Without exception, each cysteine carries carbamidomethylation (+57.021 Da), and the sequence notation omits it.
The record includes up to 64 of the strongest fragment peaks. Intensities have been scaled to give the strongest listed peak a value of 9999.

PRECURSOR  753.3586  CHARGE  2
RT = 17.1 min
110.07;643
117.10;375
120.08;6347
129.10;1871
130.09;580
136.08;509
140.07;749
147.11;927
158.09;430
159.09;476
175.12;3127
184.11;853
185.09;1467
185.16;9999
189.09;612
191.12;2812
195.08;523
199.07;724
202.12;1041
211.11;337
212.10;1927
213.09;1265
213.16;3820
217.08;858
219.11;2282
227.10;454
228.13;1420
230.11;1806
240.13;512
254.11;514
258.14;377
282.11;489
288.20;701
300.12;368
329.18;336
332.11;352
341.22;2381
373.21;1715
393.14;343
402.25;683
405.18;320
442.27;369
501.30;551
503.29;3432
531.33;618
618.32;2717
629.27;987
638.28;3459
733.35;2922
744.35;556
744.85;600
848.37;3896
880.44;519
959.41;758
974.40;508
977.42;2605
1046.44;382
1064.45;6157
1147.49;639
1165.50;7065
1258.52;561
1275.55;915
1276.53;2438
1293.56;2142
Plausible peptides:
* LVQTSEDDDTNIR | 99%
Mods: none
Calculated monoisotopic mass: 1504.7005 Da
Mass error: +1.4 ppm
Bond coverage: 11 of 12
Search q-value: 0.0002
Protein match: Methyl-coenzyme M reductase II subunit beta (mrtB, P21111)
Residues whose order the peaks leave open: L1-V2
Peaks accounted for: 158.09 -> y1-NH3, 175.12 -> y1, 185.16 -> a2, 189.09 -> TS internal, 199.07 -> SE-H2O internal, 202.12 -> QT-CO internal, 212.10 -> QT-H2O internal, 213.16 -> b2, 217.08 -> SE internal, 228.13 -> VQ internal, 230.11 -> QT internal, 288.20 -> y2, 329.18 -> VQT internal, 332.11 -> SED internal, 341.22 -> b3, 402.25 -> y3, 442.27 -> b4, 503.29 -> y4, 618.32 -> y5, 638.28 -> y11-H2O^2, 733.35 -> y6, 744.35 -> prec-H2O^2, 744.85 -> prec-NH3^2, 848.37 -> y7, 959.41 -> y8-H2O, 977.42 -> y8, 1046.44 -> y9-H2O, 1064.45 -> y9, 1147.49 -> y10-H2O, 1165.50 -> y10, 1275.55 -> y11-H2O, 1276.53 -> y11-NH3, 1293.56 -> y11

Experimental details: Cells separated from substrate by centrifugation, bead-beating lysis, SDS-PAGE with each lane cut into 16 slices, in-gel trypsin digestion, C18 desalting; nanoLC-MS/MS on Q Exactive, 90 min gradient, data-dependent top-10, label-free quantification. Conditions of this sample: organism: SEM1b microbial consortium (Ruminiclostridium thermocellum, Coprothermobacter proteolyticus, Methanothermobacter thermautotrophicus and others); material: cells from culture; medium: spruce cellulose medium; time: 23 h. Proteolytic enzyme: trypsin. Fragment spectra were generated by HCD and measured on Q Exactive.